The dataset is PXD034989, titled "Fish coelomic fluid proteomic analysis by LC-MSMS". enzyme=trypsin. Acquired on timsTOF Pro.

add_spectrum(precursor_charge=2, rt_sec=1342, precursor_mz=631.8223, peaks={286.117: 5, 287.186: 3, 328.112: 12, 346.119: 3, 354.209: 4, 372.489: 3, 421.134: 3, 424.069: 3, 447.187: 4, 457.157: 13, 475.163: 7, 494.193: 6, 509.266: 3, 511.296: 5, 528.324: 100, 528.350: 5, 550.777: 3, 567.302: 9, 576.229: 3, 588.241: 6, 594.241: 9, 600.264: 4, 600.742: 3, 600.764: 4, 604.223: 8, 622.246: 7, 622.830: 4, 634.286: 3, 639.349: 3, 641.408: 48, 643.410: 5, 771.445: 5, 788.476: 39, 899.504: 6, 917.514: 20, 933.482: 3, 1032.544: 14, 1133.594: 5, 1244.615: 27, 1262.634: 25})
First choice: ETDEFLPQKR (confidence 99%)
Modifications: none
Theoretical neutral mass: 1261.6303 Da
Precursor mass error: -0.2 ppm
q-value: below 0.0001
Order not fixed by the main ion series: P7-R10
Assigned peaks: 528.324 y4, 641.408 y5, 788.476 y6, 1262.634 parent, 917.514 y7, 1032.544 y8, 457.157 b4-H2O, 328.112 b3-H2O, 567.302 y9²⁺, 604.223 b5-H2O, 475.163 b4, 899.504 y7-H2O, 771.445 y6-NH3, 511.296 y4-NH3, 1133.594 y9, 346.119 b3